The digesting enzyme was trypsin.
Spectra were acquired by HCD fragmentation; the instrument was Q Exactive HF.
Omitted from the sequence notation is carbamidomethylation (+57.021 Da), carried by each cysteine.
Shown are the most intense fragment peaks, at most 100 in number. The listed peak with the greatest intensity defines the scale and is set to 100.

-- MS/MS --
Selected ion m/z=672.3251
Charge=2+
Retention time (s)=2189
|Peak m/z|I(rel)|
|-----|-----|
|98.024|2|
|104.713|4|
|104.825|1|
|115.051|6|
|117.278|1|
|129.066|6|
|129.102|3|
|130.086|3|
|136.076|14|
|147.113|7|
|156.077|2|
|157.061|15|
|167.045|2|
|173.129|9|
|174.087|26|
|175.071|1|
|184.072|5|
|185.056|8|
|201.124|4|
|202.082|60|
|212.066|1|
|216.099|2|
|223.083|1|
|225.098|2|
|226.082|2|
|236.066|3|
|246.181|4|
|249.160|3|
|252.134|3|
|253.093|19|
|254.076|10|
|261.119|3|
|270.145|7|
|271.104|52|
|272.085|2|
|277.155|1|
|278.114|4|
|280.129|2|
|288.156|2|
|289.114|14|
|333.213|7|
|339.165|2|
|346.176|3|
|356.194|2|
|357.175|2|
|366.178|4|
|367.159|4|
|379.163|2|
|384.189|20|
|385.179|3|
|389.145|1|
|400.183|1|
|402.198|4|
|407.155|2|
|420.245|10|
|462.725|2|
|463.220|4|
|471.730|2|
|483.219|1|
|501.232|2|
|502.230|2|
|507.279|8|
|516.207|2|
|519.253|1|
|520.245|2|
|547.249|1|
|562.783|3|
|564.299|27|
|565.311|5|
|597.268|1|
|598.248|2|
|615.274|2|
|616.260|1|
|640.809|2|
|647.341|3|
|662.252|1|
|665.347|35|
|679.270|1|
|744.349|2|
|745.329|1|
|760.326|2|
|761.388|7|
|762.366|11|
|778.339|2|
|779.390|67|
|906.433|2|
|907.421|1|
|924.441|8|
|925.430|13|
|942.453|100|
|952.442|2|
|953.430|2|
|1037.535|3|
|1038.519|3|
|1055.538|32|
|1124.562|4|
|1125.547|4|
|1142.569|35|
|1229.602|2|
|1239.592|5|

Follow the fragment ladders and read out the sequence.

For the precursor at m/z 672.3251 in charge state 2+, the neutral mass is 1342.636 Da.

y-ion ladder, read starting at the C-terminus, from H2O plus a proton (19.018):
y1 147.113: +128.095 = K
y2 246.181: +99.068 = V
y3 333.213: +87.032 = S
y4 420.245: +87.032 = S
y5 507.279: +87.034 = S
y6 564.299: +57.020 = G
y7 665.347: +101.048 = T
y8 779.390: +114.043 = N
y9 942.453: +163.063 = Y
y10 1055.538: +113.085 = L/I
y11 1142.569: +87.031 = S
y12 1229.602: +87.033 = S
Delta (MH+ - last y): 114.04 = N

Take a proton (1.007) as the start and read the b series from the N-terminus:
b2 202.082: +201.075 = possibly N + S (order not shown)
b3 289.114: +87.032 = S
b4 402.198: +113.084 = L/I

The peptide assignment is NSSLYNTGSSSVK, for which the calculated mass is 1342.636 Da. Telling L from I takes more than these masses.

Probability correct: 0.99
Identified fragments:
* 942.453 = y9
* 779.390 = y8
* 202.082 = b2
* 271.104 = b3-H2O
* 665.347 = y7
* 1142.569 = y11
* 1055.538 = y10
* 564.299 = y6
* 174.087 = a2
* 384.189 = b4-H2O
* 157.061 = internal SS-H2O
* 136.076 = Y immonium
* 289.114 = b3
* 925.430 = y9-NH3
* 762.366 = y8-NH3
* 420.245 = y4
* 173.129 = internal SL-CO
* 924.441 = y9-H2O
* 185.056 = b2-NH3
* 507.279 = y5
* 147.113 = y1
* 333.213 = y3
* 270.145 = internal SSL-H2O
* 184.072 = b2-H2O
* 278.114 = internal YN
* 1124.562 = y11-H2O
* 1125.547 = y11-NH3
* 201.124 = internal SL
* 402.198 = b4
* 463.220 = y9-NH3^2+
* 246.181 = y2
* 130.086 = y1-NH3
* 647.341 = y7-H2O
* 1038.519 = y10-NH3
* 261.119 = a3
* 249.160 = internal LY-CO
* 1037.535 = y10-H2O
* 562.783 = y11-H2O^2+
* 129.102 = y1-H2O
* 288.156 = internal SSL
* 216.099 = internal NT
* 272.085 = b3-NH3
* 379.163 = internal YNT
* 1229.602 = y12
* 471.730 = y9^2+
* 462.725 = y9-H2O^2+
* 547.249 = b5-H2O
* 175.071 = internal SS
* 277.155 = internal LY